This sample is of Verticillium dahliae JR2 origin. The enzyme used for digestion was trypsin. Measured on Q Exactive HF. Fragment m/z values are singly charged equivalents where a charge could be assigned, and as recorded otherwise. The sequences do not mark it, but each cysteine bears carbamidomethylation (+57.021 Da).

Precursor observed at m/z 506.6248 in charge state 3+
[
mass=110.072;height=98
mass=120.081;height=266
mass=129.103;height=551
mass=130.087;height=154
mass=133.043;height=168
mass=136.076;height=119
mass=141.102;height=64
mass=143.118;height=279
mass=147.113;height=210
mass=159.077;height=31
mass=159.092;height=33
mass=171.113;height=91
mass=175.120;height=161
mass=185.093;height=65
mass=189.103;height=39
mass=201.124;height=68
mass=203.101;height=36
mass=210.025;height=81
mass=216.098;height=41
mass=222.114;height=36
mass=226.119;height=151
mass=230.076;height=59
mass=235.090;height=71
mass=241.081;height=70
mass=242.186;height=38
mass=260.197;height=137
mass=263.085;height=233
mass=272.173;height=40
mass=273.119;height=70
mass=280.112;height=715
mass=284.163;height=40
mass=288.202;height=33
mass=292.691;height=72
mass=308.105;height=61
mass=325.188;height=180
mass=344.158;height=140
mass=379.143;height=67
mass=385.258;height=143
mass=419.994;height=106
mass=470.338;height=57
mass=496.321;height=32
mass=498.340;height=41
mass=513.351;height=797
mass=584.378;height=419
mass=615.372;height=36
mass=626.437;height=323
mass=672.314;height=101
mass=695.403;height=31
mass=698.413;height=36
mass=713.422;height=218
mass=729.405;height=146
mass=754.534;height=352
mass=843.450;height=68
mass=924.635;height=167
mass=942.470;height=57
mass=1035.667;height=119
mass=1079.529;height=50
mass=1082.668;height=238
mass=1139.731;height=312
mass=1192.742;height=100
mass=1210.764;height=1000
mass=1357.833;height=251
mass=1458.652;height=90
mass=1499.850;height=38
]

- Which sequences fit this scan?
  CFASQGIKIPIRK
Est. probability: 0.98

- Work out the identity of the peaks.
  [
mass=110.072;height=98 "none"
mass=120.081;height=266 "immonium F"
mass=129.103;height=551 "y1-H2O"
mass=130.087;height=154 "y1-NH3"
mass=133.043;height=168 "a1"
mass=136.076;height=119 "none"
mass=141.102;height=64 "none"
mass=143.118;height=279 "internal-GI-CO"
mass=147.113;height=210 "y1"
mass=159.077;height=31 "internal-AS"
mass=159.092;height=33 "none"
mass=171.113;height=91 "internal-GI"
mass=175.120;height=161 "none"
mass=185.093;height=65 "none"
mass=189.103;height=39 "none"
mass=201.124;height=68 "none"
mass=203.101;height=36 "none"
mass=210.025;height=81 "none"
mass=216.098;height=41 "internal-SQ"
mass=222.114;height=36 "none"
mass=226.119;height=151 "none"
mass=230.076;height=59 "none"
mass=235.090;height=71 "none"
mass=241.081;height=70 "none"
mass=242.186;height=38 "internal-IK"
mass=260.197;height=137 "none"
mass=263.085;height=233 "none"
mass=272.173;height=40 "none"
mass=273.119;height=70 "internal-SQG"
mass=280.112;height=715 "a2"
mass=284.163;height=40 "none"
mass=288.202;height=33 "none"
mass=292.691;height=72 "none"
mass=308.105;height=61 "b2"
mass=325.188;height=180 "none"
mass=344.158;height=140 "internal-ASQG"
mass=379.143;height=67 "b3"
mass=385.258;height=143 "none"
mass=419.994;height=106 "none"
mass=470.338;height=57 "none"
mass=496.321;height=32 "y4-NH3"
mass=498.340;height=41 "none"
mass=513.351;height=797 "y4"
mass=584.378;height=419 "none"
mass=615.372;height=36 "none"
mass=626.437;height=323 "y5"
mass=672.314;height=101 "none"
mass=695.403;height=31 "none"
mass=698.413;height=36 "none"
mass=713.422;height=218 "none"
mass=729.405;height=146 "none"
mass=754.534;height=352 "y6"
mass=843.450;height=68 "none"
mass=924.635;height=167 "y8"
mass=942.470;height=57 "none"
mass=1035.667;height=119 "y9-NH3"
mass=1079.529;height=50 "none"
mass=1082.668;height=238 "none"
mass=1139.731;height=312 "y10"
mass=1192.742;height=100 "y11-H2O"
mass=1210.764;height=1000 "y11"
mass=1357.833;height=251 "y12"
mass=1458.652;height=90 "none"
mass=1499.850;height=38 "none"
]

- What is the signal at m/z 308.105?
  The ion at m/z 308.105 is b2, corresponding to the first 2 residues (CF), charge 1+.

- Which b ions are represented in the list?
  b2 and b3.